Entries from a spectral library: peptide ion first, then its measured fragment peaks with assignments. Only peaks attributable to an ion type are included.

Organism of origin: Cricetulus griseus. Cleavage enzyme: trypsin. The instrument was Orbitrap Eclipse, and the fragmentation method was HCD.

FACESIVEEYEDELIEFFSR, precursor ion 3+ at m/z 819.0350
• 175.119=111 = y1
• 191.118=59 = a2
• 219.113=70 = b2
• 229.119=61 = int(VE)
• 245.077=166 = int(ED)
• 245.123=41 = y2-NH3
• 259.092=51 = int(EE)
• 262.152=192 = y2
• 293.113=73 = int(EY)
• 322.122=49 = b3
• 358.161=73 = int(VEE)
• 408.138=60 = int(YED)
• 409.218=199 = y3
• 451.164=95 = b4
• 537.179=56 = int(EYED)
• 538.190=58 = b5
• 556.287=437 = y4
• 623.283=58 = a6
• 633.266=133 = b6-H2O
• 651.285=154 = b6
• 667.316=69 = y5-H2O
• 685.328=999 = y5
• 750.349=112 = b7
• 798.413=862 = y6
• 861.375=50 = b8-H2O
• 879.392=96 = b8
• 911.498=280 = y7
• 990.432=55 = b9-H2O
• 1008.444=112 = b9
• 1137.563=54 = y9-H2O
• 1155.561=253 = y9
• 1171.500=58 = b10
• 1284.625=177 = y10
• 1415.566=97 = b12
• 1447.676=70 = y11
• 1544.618=70 = b13
Match confidence: confident, 99%

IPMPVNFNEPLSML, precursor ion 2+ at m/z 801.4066
• 183.112=29 = int(LS-H2O)
• 183.149=175 = a2
• 191.084=268 = int(SM-CO)
• 201.123=44 = int(LS)
• 211.144=119 = b2
• 219.080=229 = int(SM)
• 227.104=31 = int(EP)
• 263.142=253 = y2
• 280.165=387 = int(PLS-H2O)
• 298.175=222 = int(PLS)
• 350.176=56 = y3
• 425.221=34 = int(PMPV)
• 538.305=92 = b5
• 560.310=127 = y5
• 652.349=64 = b6
• 686.334=36 = int(PMPVNF)
• 701.323=107 = int(PVNFNE)
• 799.409=61 = b7
• 885.460=42 = a8
• 913.456=173 = b8
• 1025.474=110 = b9-NH3
• 1042.501=999 = b9
• 1139.552=45 = b10
• 1252.642=98 = b11
• 1321.645=261 = b12-H2O
• 1339.667=86 = b12
Match confidence: confident, 98%

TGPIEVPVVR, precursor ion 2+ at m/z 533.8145
• 131.082=97 = a2
• 159.077=76 = b2
• 175.119=349 = y1
• 256.129=118 = b3
• 340.188=107 = int(PIE)
• 341.217=135 = a4
• 369.216=66 = b4
• 454.782=531 = y8^2
• 470.309=552 = y4
• 569.375=359 = y5
• 698.418=999 = y6
• 811.504=347 = y7
• 908.559=115 = y8
Match confidence: confident, 99%

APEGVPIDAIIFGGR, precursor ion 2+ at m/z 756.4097
• 169.097=91 = b2
• 175.119=44 = y1
• 284.125=63 = int(PEG)
• 298.139=46 = b3
• 326.170=43 = int(PID)
• 355.156=97 = b4
• 383.191=83 = int(PEGV)
• 426.235=260 = a5
• 454.229=167 = b5
• 733.438=42 = y7
• 848.452=40 = y8
• 1058.596=999 = y10
• 1214.689=53 = y12
• 1343.734=51 = y13
Match confidence: confident, 99%

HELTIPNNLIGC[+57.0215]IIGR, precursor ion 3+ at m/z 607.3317
• 175.119=91 = y1
• 199.181=48 = int(LI-CO)
• 200.139=49 = int(NL-CO)
• 212.103=103 = int(PN)
• 227.175=42 = int(LI)
• 228.135=37 = int(NL)
• 232.141=71 = y2
• 267.108=105 = b2
• 326.145=232 = int(PNN)
• 331.144=48 = int(IGC[+57.0215])
• 345.224=67 = y3
• 380.196=40 = b3
• 458.310=42 = y4
• 460.234=190 = b8^2
• 463.230=114 = b4-H2O
• 481.241=97 = b4
• 516.776=87 = b9^2
• 566.330=55 = a5
• 576.315=330 = b5-H2O
• 594.323=374 = b5
• 618.338=103 = y5
• 675.360=999 = y6
• 788.443=805 = y7
• 805.424=117 = b7
• 919.463=304 = b8
• 1032.547=95 = b9
Match confidence: confident, 99%